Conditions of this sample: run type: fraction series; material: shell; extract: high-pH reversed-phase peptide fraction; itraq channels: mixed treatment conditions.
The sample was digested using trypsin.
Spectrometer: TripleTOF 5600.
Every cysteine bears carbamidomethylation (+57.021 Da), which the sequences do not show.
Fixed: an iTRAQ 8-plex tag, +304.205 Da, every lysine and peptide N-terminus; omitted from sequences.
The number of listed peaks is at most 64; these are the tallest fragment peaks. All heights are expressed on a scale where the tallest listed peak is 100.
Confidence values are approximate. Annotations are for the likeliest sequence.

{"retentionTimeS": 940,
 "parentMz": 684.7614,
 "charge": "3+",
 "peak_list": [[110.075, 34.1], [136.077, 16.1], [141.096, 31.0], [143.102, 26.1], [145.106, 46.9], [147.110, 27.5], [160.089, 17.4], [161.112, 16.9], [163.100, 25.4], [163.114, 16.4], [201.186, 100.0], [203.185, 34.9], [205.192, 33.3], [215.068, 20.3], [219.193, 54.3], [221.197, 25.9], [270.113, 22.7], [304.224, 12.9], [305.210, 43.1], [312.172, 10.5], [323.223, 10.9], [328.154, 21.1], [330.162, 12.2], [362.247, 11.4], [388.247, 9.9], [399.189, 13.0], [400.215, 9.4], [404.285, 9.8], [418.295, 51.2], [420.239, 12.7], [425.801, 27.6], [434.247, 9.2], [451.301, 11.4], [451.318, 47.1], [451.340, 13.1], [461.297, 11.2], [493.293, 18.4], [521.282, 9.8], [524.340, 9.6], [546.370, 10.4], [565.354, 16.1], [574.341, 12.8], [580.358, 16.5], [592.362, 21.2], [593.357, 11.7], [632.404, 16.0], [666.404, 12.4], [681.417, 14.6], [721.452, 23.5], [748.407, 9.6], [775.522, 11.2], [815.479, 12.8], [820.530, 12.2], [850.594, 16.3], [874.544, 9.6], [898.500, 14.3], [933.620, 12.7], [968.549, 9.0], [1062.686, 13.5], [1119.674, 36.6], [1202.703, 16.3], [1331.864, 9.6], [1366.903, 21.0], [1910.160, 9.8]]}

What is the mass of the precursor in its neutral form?
2051.262 Da, i.e. (m/z − 1.00728) × 3.

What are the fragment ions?
451.318: y1 +K; 565.354: y2 +N; 721.452: y4 +GV; 820.530: y5 +V; 933.620: y6 +L; 1202.703: y9 +PGD; 418.295: b1 +L; 850.594: b2 +K; 425.801: b2(2+); 1331.864: b7; 305.210: tag ion

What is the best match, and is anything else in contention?
1. LKPGDLVGVNK, probability 0.99